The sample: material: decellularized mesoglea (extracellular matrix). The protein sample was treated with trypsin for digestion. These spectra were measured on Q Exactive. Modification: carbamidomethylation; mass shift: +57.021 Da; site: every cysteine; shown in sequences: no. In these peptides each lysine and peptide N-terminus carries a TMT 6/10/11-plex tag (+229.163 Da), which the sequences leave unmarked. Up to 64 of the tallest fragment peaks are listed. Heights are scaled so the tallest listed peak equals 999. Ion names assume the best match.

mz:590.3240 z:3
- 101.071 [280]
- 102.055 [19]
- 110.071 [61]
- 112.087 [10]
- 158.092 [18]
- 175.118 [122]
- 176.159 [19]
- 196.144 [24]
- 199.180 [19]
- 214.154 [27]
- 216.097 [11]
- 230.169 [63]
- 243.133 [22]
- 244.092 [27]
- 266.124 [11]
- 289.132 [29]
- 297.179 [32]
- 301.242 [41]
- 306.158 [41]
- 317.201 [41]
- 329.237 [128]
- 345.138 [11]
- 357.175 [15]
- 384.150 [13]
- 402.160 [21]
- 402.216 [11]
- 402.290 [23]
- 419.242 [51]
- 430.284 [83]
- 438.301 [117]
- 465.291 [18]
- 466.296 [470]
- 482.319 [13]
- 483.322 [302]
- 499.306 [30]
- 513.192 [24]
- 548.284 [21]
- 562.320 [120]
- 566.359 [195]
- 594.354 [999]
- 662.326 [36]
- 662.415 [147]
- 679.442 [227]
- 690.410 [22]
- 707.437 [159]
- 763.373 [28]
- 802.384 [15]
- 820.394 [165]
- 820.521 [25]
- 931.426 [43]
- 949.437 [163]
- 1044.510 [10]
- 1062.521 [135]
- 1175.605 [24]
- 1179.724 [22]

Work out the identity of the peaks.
{"175.118": "y1", "306.158": "y2", "419.242": "y3", "548.284": "y4", "662.326": "y5", "763.373": "y6", "820.394": "y7", "949.437": "y8", "1062.521": "y9", "1175.605": "y10", "329.237": "b1", "466.296": "b2", "594.354": "b3", "707.437": "b4", "820.521": "b5", "158.092": "y1-17", "289.132": "y2-17", "402.216": "y3-17", "802.384": "y7-18", "931.426": "y8-18", "1044.510": "y9-18", "690.410": "b4-17", "301.242": "a1", "438.301": "a2", "566.359": "a3", "679.442": "a4", "216.097": "int. TN", "243.133": "int. LE", "244.092": "int. NE", "266.124": "int. HQ", "345.138": "int. TNE", "357.175": "int. NEI", "402.160": "int. EGTN", "101.071": "imm(Q)", "102.055": "imm(E)", "110.071": "imm(H)", "112.087": "imm(R-17)", "230.169": "intact tag"}

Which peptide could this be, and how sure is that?
#1 VHQILEGTNEIMR (confidence 0.99)

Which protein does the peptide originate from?
Acyl-CoA dehydrogenase/oxidase C-terminal domain-containing protein (NEMVEDRAFT_v1g97167, A7RXV6), residues 78 to 90.

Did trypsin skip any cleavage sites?
No missed cleavages.

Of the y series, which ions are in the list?
y1, y2, y3, y4, y5, y6, y7, y8, y9 and y10.

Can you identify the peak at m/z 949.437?
The peak at m/z 949.437 belongs to y8, i.e. the last 8 residues (EGTNEIMR), charge 1+.